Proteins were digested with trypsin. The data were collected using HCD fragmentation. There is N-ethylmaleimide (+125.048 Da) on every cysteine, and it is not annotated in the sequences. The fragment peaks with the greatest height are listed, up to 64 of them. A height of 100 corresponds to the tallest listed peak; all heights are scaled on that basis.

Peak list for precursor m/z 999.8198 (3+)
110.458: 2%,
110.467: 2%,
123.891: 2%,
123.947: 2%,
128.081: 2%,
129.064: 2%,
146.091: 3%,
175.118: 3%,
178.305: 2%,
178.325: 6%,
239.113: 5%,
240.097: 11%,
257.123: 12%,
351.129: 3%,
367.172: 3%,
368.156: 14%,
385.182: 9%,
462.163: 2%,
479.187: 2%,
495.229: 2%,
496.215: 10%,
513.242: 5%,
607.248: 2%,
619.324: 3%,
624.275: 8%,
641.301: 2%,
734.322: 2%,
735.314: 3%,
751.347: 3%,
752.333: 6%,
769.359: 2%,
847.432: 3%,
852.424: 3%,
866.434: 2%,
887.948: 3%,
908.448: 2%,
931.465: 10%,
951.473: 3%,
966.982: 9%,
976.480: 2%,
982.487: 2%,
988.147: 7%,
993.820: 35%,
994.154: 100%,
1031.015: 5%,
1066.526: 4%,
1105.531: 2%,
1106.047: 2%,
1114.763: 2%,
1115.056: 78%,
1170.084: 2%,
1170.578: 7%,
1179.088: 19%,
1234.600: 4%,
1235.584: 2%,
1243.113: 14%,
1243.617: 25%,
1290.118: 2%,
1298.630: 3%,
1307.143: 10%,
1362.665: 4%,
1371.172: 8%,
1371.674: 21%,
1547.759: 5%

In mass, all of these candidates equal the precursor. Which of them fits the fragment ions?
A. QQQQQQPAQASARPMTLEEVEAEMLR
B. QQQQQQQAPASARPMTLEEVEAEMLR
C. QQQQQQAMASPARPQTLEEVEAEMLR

QQQQQQPAQASARPMTLEEVEAEMLR, candidate A.

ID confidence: very high
Ions assigned: 175.12 is y1, 239.11 is b2-H2O, 240.10 is b2-NH3, 257.12 is b2, 367.17 is b3-H2O, 368.16 is b3-NH3, 385.18 is b3, 495.23 is b4-H2O, 496.22 is b4-NH3, 513.24 is b4, 619.32 is y5, 624.28 is b5-NH3, 641.30 is b5, 751.35 is b6-H2O, 752.33 is b6-NH3, 769.36 is b6, 847.43 is y7, 852.42 is y14++, 887.95 is y15++, 931.47 is y16++, 966.98 is y17++, 976.48 is y8, 993.82 is precursor-H2O+++, 994.15 is precursor-NH3+++, 1031.02 is y18++, 1066.53 is y19++, 1105.53 is y9, 1106.05 is y20-H2O++, 1115.06 is y20++, 1170.08 is y21-H2O++, 1170.58 is y21-NH3++, 1179.09 is y21++, 1234.60 is y22-NH3++, 1243.11 is y22++, 1243.62 is y22++ M+1, 1290.12 is b23++, 1298.63 is y23-NH3++, 1307.14 is y23++, 1362.67 is y24-NH3++, 1371.17 is y24++, 1371.67 is y24++ M+1, 1547.76 is b14